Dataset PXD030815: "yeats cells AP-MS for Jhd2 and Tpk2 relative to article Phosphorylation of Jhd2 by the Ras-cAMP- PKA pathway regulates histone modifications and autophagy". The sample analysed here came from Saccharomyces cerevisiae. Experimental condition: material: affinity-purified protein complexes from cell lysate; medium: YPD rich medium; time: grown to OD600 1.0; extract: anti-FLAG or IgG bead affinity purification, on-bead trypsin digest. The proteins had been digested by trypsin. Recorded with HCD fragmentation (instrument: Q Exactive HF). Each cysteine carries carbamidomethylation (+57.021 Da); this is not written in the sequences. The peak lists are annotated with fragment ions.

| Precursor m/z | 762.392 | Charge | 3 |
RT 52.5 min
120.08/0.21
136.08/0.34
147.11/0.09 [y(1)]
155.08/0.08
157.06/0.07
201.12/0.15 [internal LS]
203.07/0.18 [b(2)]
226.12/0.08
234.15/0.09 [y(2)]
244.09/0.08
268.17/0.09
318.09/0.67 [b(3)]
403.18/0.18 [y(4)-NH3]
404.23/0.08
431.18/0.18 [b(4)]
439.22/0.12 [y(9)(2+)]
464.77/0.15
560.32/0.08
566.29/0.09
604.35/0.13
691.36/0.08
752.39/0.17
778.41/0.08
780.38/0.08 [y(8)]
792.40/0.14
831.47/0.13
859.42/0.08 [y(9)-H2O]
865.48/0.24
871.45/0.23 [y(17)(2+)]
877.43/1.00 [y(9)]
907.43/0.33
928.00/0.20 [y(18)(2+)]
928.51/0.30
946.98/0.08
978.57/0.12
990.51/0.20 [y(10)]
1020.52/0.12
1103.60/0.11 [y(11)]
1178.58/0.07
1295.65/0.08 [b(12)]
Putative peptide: SDDILSVLDSHLIPSATTGESK (confident, 99%)
Molecular formula: C97H161N25O38 | Monoisotopic mass: 2284.1434 Da | Explained intensity: 52% | Bonds covered: 10 of 21 | Measured neutral mass: 2284.154 Da | Cleavage: one end was not made by the enzyme | Order not shown by the fragments: S1-D2, S6-H11, S15-E20